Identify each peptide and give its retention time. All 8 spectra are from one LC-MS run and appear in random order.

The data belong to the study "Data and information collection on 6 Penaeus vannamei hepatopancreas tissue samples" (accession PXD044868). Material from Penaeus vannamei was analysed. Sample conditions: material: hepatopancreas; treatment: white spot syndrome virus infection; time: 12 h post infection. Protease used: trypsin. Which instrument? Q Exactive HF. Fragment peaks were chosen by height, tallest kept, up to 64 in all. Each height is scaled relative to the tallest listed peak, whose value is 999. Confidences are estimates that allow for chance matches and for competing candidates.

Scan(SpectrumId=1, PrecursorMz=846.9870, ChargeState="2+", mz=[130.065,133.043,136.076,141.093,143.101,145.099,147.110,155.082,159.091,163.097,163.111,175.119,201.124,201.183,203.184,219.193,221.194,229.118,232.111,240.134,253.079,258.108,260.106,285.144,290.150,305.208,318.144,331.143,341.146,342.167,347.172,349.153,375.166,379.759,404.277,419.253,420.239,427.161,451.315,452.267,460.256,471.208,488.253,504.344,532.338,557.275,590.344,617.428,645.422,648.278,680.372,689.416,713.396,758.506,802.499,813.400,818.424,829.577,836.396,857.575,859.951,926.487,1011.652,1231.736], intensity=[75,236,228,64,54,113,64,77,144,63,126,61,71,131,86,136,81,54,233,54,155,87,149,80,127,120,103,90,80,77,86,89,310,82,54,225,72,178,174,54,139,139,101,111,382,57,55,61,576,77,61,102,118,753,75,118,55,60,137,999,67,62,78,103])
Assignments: 349.153 (y3), 836.396 (y8), 419.253 (b1), 532.338 (b2), 645.422 (b3), 758.506 (b4), 857.575 (b5), 1011.652 (b7), 1231.736 (b9), 331.143 (y3-H2O), 504.344 (a2), 617.428 (a3), 829.577 (a5), 155.082 (internal PG), 232.111 (internal C[+57.0215]V-CO), 260.106 (internal C[+57.0215]V), 318.144 (internal PGY), 375.166 (internal PGYG), 488.253 (internal PGYGL), 648.278 (internal PGYGLC[+57.0215]), 133.043 (imm C(cam)), 136.076 (imm Y)
Suggested sequence: [+304.2054]-NIIIVPGYGLC[+57.0215]VA, 99%
tR = 55.2 min

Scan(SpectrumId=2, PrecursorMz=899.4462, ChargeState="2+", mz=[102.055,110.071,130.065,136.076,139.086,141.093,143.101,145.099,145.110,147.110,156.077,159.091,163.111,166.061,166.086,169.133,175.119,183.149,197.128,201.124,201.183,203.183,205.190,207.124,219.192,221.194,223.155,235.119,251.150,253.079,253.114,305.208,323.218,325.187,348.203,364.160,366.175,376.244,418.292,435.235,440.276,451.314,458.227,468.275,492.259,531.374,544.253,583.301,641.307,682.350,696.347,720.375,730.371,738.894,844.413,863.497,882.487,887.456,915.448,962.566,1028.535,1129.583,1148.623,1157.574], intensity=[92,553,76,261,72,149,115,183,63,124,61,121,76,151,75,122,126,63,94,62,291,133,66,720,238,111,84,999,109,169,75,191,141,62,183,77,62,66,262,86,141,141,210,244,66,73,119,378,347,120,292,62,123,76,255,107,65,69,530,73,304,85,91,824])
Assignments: 544.253 (y5), 641.307 (y6), 468.275 (b1), 583.301 (b2), 730.371 (b3), 844.413 (b4), 915.448 (b5), 1028.535 (b6), 1157.574 (b7), 696.347 (b9 2+), 440.276 (a1), 887.456 (a5), 1129.583 (a7), 348.203 (internal PHI), 364.160 (internal EPH), 435.235 (internal PHIS), 492.259 (internal PHISG), 102.055 (imm E), 110.071 (imm H), 136.076 (imm Y)
Suggested sequence: [+304.2054]-YDFNALEPHISGM, 99%
tR = 50.3 min

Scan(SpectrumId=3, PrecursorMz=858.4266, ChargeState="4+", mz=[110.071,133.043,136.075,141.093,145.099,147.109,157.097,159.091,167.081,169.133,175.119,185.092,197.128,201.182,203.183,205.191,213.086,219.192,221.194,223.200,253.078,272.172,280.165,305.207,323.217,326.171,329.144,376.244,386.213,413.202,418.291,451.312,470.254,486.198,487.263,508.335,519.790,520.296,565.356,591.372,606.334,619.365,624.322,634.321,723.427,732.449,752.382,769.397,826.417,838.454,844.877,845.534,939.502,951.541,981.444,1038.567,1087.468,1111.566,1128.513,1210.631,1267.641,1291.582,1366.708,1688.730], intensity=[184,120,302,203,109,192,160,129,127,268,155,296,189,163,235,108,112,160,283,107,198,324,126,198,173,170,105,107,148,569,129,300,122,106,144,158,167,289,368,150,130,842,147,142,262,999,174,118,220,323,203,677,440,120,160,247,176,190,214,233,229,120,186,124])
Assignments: 175.119 (y1), 272.172 (y2), 386.213 (y3), 487.263 (y4), 624.322 (y5), 752.382 (y6), 981.444 (y8), 1128.513 (y9), 1291.582 (y10), 1688.730 (y14), 844.877 (y14 2+), 1087.468 (y18 2+), 520.296 (b3), 619.365 (b4), 732.449 (b5), 845.534 (b6), 591.372 (a4), 326.171 (internal IDP), 413.202 (internal PSID), 486.198 (internal PVEC[+57.0215]), 110.071 (imm H), 133.043 (imm C(cam)), 136.075 (imm Y)
Suggested sequence: [+304.2054]-GTGVLLPSIDPVEC[+57.0215]PDGQYFNDQHTNPR, 99%
tR = 47.5 min

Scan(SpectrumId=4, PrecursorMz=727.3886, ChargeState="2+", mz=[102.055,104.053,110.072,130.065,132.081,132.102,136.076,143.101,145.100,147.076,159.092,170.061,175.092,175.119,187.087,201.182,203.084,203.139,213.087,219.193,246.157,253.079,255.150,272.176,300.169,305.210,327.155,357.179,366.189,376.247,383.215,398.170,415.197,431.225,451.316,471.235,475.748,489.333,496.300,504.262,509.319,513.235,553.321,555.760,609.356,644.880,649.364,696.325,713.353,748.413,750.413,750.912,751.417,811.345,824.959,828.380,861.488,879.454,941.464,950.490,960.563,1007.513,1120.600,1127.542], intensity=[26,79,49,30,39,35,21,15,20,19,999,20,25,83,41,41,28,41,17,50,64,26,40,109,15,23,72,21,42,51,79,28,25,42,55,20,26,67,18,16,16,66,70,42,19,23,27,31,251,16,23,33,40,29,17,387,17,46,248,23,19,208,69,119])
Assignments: 132.102 (y1), 203.139 (y2), 376.247 (b1), 489.333 (b2), 649.364 (b3), 750.413 (b4), 879.454 (b5), 950.490 (b6), 1007.513 (b7), 1120.600 (b8), 102.055 (imm E), 104.053 (imm M), 305.210 (tag ion)
Suggested sequence: [+304.2054]-AIC[+57.0215]TEAGLMAL, 99%
tR = 53.4 min

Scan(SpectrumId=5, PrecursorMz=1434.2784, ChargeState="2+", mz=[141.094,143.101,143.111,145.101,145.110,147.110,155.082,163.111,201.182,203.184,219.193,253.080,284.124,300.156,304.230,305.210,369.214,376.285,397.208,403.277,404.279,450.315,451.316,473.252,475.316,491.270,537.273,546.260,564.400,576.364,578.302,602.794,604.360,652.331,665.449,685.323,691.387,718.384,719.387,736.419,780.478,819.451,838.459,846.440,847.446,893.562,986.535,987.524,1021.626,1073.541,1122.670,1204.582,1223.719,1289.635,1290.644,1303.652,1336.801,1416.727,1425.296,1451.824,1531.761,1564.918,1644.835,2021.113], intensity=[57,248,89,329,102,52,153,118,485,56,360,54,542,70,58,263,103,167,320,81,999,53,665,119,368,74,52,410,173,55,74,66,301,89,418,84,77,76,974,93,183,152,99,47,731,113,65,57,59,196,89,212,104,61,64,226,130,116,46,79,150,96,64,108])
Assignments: 451.316 (y1), 564.400 (y2), 665.449 (y3), 780.478 (y4), 893.562 (y5), 1021.626 (y6), 1122.670 (y7), 1223.719 (y8), 1336.801 (y9), 1451.824 (y10), 1564.918 (y11), 2021.113 (y15), 404.279 (b1), 475.316 (b2), 604.360 (b3), 719.387 (b4), 847.446 (b5), 1073.541 (b7), 1204.582 (b8), 1303.652 (b9), 1416.727 (b10), 1531.761 (b11), 1644.835 (b12), 376.285 (a1), 576.364 (a3), 819.451 (a5), 685.323 (internal PEMVLD), 305.210 (tag ion)
Suggested sequence: [+304.2054]-VAEDQPEMVLDLTTQLDTLK[+304.2054], 99%
tR = 55.5 min

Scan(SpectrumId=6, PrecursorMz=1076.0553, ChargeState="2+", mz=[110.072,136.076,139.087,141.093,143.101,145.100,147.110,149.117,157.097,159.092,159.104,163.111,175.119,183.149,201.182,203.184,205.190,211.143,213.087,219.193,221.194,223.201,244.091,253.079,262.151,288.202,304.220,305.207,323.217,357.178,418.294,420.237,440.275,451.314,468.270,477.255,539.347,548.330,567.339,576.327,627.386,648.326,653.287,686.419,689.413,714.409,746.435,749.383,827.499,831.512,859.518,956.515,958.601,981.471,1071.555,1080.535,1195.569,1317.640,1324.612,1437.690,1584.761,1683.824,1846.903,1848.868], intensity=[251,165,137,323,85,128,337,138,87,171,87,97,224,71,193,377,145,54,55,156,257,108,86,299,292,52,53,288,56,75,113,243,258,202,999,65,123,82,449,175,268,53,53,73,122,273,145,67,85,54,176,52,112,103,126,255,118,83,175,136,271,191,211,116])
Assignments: 175.119 (y1), 262.151 (y2), 648.326 (y6), 749.383 (y7), 981.471 (y9), 1080.535 (y10), 1195.569 (y11), 1324.612 (y12), 1437.690 (y13), 1584.761 (y14), 1683.824 (y15), 468.270 (b1), 567.339 (b2), 714.409 (b3), 827.499 (b4), 1071.555 (b6), 440.275 (a1), 539.347 (a2), 686.419 (a3), 136.076 (imm Y)
Suggested sequence: [+304.2054]-YVFIEDVTMTSGIESR, 99%
tR = 55.2 min

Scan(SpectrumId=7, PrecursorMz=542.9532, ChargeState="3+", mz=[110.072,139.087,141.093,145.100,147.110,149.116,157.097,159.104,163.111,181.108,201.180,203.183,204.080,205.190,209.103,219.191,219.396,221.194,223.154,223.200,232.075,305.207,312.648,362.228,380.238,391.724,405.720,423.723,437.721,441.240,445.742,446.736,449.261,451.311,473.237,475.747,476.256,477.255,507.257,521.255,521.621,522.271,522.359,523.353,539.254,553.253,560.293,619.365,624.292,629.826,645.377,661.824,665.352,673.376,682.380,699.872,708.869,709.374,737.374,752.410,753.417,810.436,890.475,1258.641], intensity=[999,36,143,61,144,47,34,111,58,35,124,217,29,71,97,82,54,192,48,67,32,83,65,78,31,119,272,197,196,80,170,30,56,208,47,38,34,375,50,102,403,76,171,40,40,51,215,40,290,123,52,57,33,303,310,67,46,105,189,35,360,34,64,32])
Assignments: 451.311 (y1), 682.380 (y3), 753.417 (y4), 890.475 (y5), 445.742 (y5 2+), 362.228 (b1), 477.255 (b2), 624.292 (b3), 737.374 (b4), 437.721 (b5 2+), 473.237 (b6 2+), 553.253 (b7 2+), 665.352 (y3-NH3), 560.293 (b3-CH4SO), 673.376 (b4-CH4SO), 810.436 (b5-CH4SO), 449.261 (a2), 521.621 (prec-CH4SO 3+), 181.108 (internal HA-CO), 204.080 (internal AC[+57.0215]-CO), 209.103 (internal HA), 232.075 (internal AC[+57.0215]), 110.072 (imm H)
Suggested sequence: [+304.2054]-GN[+0.9840]M[+15.9949]IHAC[+57.0215]AK[+304.2054], 99%
tR = 18.8 min

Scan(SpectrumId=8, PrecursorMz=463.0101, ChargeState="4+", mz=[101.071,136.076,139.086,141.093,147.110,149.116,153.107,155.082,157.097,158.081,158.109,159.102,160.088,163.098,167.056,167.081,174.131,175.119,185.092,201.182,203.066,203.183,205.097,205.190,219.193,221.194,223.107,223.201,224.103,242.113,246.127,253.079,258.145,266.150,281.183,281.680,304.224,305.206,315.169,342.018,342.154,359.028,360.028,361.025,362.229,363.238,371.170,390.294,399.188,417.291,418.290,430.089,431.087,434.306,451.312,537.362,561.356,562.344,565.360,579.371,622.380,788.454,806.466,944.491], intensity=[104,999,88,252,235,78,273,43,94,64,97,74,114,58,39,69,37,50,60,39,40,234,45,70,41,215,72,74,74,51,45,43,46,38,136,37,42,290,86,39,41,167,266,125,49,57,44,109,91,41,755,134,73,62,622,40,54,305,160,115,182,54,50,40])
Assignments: 451.312 (y1), 579.371 (y2), 944.491 (y5), 418.290 (b1), 565.360 (b2), 622.380 (b3), 806.466 (b5), 562.344 (y2-NH3), 788.454 (b5-H2O), 390.294 (a1), 537.362 (a2), 155.082 (internal GP), 203.066 (internal DS), 205.097 (internal FG), 224.103 (internal GPS-H2O), 242.113 (internal GPS), 101.071 (imm Q), 136.076 (imm Y)
Suggested sequence: [+304.2054]-IFGPSVDSYQK[+304.2054], 99%
tR = 40.5 min